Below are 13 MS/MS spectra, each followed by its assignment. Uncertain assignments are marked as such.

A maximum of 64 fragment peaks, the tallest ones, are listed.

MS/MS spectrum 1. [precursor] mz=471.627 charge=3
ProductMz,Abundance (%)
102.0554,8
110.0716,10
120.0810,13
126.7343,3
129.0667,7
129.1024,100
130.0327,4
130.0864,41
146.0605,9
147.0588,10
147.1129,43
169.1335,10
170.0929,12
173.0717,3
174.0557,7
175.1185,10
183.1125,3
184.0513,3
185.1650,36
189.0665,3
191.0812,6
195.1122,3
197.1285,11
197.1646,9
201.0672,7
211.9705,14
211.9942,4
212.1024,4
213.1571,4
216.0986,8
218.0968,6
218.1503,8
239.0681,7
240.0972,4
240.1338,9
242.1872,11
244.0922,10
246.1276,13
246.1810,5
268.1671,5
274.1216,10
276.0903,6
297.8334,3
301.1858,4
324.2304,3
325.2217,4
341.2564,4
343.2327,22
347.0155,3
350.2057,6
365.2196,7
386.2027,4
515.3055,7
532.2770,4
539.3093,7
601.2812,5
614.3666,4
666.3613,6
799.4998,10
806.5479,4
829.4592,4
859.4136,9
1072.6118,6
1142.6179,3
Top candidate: KLVC[+71.0371]VTNLKPVK [90%]
From protein: Methionine--tRNA ligase (metG, P37465); Precursor neutral mass: 1411.859 Da
Ion assignments: 129.1024 is y1-H2O, 130.0864 is y1-NH3, 147.1129 is y1, 242.1872 is b2, 246.1810 is y2, 324.2304 is b3-NH3, 325.2217 is y3-H2O, 341.2564 is b3, 343.2327 is y3, 515.3055 is b4, 614.3666 is b5, 799.4998 is y7, 829.4592 is b7, 1072.6118 is y9

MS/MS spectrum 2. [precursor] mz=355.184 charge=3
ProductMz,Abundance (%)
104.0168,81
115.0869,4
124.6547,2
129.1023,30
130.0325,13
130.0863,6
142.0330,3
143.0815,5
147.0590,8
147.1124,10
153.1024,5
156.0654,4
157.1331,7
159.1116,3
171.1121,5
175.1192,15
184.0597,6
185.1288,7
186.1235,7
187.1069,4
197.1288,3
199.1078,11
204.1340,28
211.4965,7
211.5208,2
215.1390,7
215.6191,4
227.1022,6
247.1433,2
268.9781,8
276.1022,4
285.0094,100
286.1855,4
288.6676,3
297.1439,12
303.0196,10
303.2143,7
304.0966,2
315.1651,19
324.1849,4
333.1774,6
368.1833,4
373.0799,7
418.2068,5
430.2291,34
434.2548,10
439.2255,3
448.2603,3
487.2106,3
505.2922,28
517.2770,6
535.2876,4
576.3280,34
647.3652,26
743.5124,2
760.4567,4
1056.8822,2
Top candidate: C[+71.0371]ELAAAMKR [90%]
From protein: Lysozyme C (LYZ, P00698); Precursor neutral mass: 1062.530 Da
Ion assignments: 147.0590 is a1, 175.1192 is y1, 276.1022 is a2, 286.1855 is y2-NH3, 288.6676 is y5 2+, 303.2143 is y2, 304.0966 is b2, 324.1849 is y6 2+, 434.2548 is y3, 505.2922 is y4, 576.3280 is y5, 647.3652 is y6, 760.4567 is y7

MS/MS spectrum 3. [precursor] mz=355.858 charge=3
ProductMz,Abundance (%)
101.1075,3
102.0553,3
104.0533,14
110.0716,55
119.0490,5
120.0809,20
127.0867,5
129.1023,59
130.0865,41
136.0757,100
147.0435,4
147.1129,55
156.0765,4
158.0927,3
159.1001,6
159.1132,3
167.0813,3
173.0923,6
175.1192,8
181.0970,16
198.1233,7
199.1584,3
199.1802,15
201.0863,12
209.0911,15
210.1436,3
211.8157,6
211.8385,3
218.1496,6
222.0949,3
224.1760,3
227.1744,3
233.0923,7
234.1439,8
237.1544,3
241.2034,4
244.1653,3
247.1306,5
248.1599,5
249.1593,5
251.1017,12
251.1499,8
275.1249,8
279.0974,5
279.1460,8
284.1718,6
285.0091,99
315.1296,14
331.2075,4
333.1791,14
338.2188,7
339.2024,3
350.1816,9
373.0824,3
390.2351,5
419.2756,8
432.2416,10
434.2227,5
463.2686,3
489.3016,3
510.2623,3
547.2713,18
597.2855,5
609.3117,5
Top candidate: unknown
Precursor neutral mass: 1064.552 Da

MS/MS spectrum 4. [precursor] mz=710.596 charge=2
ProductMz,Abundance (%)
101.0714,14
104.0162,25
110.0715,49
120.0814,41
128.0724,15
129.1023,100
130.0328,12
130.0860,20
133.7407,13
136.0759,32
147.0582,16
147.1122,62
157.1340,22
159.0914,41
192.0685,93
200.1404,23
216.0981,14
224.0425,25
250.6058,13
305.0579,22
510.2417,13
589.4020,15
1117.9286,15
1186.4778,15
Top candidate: no confident match
Precursor neutral mass: 1419.177 Da

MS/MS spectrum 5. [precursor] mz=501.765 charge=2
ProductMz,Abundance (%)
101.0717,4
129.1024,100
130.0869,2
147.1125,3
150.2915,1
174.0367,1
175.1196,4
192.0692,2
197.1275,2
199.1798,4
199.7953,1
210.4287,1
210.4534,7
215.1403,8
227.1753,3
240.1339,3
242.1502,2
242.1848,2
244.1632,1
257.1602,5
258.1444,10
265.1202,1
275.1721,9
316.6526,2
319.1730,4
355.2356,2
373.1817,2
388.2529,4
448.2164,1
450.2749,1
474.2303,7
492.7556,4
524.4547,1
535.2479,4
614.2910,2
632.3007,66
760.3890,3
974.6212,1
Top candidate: no peptide assigned
Precursor neutral mass: 1001.515 Da

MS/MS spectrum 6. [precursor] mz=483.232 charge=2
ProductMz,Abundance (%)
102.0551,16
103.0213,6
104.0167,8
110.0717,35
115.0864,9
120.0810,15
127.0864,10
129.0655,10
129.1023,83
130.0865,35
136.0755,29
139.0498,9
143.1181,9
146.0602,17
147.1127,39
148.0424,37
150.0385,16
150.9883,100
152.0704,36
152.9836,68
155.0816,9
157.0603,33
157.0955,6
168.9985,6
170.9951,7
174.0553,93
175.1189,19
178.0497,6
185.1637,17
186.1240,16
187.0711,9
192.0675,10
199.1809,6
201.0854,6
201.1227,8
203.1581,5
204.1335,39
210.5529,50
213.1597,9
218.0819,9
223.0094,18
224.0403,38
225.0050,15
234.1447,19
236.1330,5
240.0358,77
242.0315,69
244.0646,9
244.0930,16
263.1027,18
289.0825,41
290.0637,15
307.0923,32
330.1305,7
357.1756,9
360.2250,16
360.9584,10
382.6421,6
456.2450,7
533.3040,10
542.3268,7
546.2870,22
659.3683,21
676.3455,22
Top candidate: no peptide assigned
Precursor neutral mass: 964.449 Da

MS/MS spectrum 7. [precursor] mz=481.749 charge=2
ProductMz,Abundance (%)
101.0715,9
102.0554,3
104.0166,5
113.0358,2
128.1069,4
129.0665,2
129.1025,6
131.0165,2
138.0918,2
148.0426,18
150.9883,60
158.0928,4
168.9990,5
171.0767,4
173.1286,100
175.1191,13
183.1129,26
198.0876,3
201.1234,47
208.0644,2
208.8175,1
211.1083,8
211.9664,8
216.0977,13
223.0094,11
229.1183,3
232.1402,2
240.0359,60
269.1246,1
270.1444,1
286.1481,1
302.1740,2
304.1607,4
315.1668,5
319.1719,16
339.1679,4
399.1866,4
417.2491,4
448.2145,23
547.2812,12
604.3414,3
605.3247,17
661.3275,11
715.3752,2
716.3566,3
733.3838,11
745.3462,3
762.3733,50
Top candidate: not identified
Precursor neutral mass: 961.483 Da

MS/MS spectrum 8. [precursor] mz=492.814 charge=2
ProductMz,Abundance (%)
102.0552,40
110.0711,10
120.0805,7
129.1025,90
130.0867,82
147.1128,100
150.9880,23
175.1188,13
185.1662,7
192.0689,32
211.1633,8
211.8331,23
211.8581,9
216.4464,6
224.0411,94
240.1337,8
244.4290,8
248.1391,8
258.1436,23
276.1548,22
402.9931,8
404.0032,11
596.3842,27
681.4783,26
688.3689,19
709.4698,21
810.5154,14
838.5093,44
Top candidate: unidentified
Precursor neutral mass: 983.613 Da

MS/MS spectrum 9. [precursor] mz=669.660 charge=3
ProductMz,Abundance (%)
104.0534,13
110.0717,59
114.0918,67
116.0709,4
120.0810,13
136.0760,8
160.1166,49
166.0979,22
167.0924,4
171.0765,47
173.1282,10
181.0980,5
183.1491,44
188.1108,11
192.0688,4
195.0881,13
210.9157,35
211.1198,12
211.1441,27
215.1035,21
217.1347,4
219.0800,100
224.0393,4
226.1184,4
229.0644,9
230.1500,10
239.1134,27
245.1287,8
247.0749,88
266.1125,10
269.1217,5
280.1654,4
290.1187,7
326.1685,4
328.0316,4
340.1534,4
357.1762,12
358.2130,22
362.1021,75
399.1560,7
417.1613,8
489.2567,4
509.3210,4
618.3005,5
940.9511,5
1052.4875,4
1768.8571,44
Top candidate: no peptide assigned
Precursor neutral mass: 2005.958 Da

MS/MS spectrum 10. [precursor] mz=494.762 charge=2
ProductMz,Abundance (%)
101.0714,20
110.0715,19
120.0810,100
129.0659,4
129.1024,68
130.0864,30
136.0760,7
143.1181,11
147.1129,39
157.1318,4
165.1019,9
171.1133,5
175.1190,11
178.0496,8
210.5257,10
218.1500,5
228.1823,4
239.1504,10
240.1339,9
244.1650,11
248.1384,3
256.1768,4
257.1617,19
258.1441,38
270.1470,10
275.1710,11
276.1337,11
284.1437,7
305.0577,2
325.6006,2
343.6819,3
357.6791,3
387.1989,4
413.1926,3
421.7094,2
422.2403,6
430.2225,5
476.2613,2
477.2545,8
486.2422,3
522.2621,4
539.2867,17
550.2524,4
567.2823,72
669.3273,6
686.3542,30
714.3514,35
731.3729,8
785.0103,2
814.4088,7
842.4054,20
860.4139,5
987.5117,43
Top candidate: RVC[+71.0371]HFQK [85%]
From protein: Molybdopterin molybdenumtransferase (moeA, O31703); Precursor neutral mass: 987.509 Da
Ion assignments: 101.0714 is Q immonium, 110.0715 is H immonium, 120.0810 is F immonium, 129.1024 is y1-H2O, 130.0864 is y1-NH3, 147.1129 is y1, 228.1823 is a2, 239.1504 is b2-NH3, 248.1384 is int FQ-CO, 256.1768 is b2, 257.1617 is y2-H2O, 258.1441 is y2-NH3, 275.1710 is y2, 276.1337 is int FQ, 284.1437 is b4 2+, 357.6791 is b5 2+, 413.1926 is b3-NH3, 421.7094 is b6 2+, 422.2403 is y3, 430.2225 is b3, 539.2867 is a4, 550.2524 is b4-NH3, 567.2823 is b4, 686.3542 is a5, 714.3514 is b5, 814.4088 is a6, 842.4054 is b6

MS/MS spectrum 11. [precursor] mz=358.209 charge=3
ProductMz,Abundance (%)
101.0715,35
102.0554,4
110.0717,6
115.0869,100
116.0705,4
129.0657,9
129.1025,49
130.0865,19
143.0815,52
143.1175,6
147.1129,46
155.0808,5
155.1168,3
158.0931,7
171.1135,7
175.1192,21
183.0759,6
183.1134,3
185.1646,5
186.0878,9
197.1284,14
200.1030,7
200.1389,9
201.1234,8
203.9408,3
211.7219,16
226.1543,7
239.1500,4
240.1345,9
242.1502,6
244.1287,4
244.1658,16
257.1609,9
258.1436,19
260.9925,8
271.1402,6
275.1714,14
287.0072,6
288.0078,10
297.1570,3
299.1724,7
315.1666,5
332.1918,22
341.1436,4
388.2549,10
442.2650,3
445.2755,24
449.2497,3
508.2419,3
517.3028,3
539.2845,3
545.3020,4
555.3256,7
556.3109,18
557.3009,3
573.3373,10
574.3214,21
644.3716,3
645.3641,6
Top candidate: KELEERLR [55%]
Precursor neutral mass: 1071.605 Da
Ion assignments: 102.0554 is E immonium, 158.0931 is y1-NH3, 175.1192 is y1, 240.1345 is b2-H2O, 258.1436 is b2, 315.1666 is b5 2+, 555.3256 is y4-H2O, 556.3109 is y4-NH3, 573.3373 is y4

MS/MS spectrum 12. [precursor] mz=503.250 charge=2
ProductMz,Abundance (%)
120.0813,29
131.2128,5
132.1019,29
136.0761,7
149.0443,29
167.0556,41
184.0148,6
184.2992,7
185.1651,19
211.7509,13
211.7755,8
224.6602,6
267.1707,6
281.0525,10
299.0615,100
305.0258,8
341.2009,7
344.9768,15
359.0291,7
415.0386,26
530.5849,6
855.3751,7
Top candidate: not identified
Precursor neutral mass: 1004.485 Da

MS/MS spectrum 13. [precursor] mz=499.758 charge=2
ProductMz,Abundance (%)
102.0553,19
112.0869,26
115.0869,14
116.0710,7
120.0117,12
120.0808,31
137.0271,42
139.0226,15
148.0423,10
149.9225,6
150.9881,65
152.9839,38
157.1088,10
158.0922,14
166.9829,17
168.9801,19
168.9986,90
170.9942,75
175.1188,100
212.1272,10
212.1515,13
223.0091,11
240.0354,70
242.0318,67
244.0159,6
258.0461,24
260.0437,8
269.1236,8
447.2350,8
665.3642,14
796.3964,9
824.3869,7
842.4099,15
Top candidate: no peptide assigned
Precursor neutral mass: 997.501 Da

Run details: This sample is of Bacillus subtilis subsp. subtilis str. 168 origin. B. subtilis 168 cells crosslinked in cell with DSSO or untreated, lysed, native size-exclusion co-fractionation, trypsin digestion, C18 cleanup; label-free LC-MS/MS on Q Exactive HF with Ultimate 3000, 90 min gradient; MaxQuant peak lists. The protease used was trypsin.